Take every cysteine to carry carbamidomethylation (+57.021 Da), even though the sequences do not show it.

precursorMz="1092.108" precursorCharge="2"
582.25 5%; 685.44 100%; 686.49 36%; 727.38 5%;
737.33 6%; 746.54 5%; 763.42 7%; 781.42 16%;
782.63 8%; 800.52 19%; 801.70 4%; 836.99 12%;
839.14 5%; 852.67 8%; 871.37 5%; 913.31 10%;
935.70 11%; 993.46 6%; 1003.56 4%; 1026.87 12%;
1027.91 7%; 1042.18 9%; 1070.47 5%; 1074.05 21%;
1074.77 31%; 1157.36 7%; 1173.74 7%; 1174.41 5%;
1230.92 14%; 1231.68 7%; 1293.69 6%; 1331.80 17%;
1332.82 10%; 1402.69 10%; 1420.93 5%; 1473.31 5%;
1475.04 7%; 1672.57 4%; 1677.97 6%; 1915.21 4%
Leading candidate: [+42.0106]-LLLEAQAATGFLLDPVKGER
ID confidence: strong, 85%
Modifications: acetylation on the N-terminus; Molecular formula: C99H163N25O30; Calculated mass: 2182.1998 Da; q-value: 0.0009; Protein's organism: Homo sapiens; Precursor neutral mass: 2182.201 Da
Fragment assignments:
mz,ion
685.44,y6
686.49,y6 isotope
800.52,y7
1331.80,y12
781.42,b7
1230.92,y11
1026.87,y9
836.99,y16 2+
935.70,b9-H2O
1402.69,y13
1332.82,y12 isotope
913.31,y8
852.67,b8
763.42,b7-H2O
1173.74,y10
1027.91,y9 isotope
1677.97,b16-NH3
993.46,b10-NH3
737.33,y14 2+
582.25,b5
1915.21,y18

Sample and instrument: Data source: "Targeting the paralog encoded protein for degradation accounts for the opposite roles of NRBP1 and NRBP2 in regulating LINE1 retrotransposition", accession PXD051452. The sample is from Homo sapiens. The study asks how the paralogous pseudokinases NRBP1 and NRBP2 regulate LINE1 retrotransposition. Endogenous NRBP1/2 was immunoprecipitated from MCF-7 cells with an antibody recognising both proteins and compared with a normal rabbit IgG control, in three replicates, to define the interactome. Conditions of this sample: strain: MCF-7; material: cells; extract: immunoprecipitate, in-gel trypsin digest. Proteolysis: trypsin. The fragment scans are low resolution (about ±0.5 m/z).